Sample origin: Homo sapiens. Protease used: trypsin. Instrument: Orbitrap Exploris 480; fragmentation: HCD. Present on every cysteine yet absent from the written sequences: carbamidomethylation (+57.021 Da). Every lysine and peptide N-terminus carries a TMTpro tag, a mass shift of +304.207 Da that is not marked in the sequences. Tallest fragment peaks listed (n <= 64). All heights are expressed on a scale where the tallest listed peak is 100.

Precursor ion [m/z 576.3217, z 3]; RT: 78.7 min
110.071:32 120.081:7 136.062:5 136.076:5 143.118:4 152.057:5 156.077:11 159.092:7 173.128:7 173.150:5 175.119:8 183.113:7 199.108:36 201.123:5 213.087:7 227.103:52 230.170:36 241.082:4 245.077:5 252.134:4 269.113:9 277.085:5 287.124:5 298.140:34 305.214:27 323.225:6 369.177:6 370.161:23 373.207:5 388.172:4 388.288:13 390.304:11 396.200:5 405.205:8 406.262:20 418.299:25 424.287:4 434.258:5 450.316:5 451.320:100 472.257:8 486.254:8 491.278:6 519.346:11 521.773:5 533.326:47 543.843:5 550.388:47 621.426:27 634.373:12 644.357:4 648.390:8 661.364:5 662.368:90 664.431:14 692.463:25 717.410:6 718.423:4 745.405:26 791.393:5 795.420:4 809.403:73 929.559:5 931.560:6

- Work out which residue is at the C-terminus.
  K, that is, lysine.

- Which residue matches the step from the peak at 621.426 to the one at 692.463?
  The spacing comes out at 71.037. That corresponds to alanine (A), residue mass 71.037.

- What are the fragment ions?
  y1 +K = 451.32, y2 +V = 550.39, y3 +A = 621.43, y4 +A = 692.46, b1 +I = 418.30, b2 +D = 533.33, b3 +E = 662.37, b4 +M[+15.9949] = 809.40, b3-H2O = 644.36, b4-CH4SO = 745.41, b4-H2O = 791.39, a1 = 390.30, a3 = 634.37, int(PE-CO) = 199.11, int(PE) = 227.10, int(DE) = 245.08, int(EM[+15.9949]) = 277.09, int(PEA) = 298.14, int(PEAA) = 369.18, tag ion = 305.21

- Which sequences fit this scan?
  1) IDEM[+15.9949]PEAAVK, 99%

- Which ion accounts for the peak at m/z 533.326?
  The peak at m/z 533.326 is assigned to b2, which represents the first 2 residues (ID), charge 1+.

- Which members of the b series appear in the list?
  b1, b2, b3 and b4.

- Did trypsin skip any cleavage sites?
  Missed sites: 0.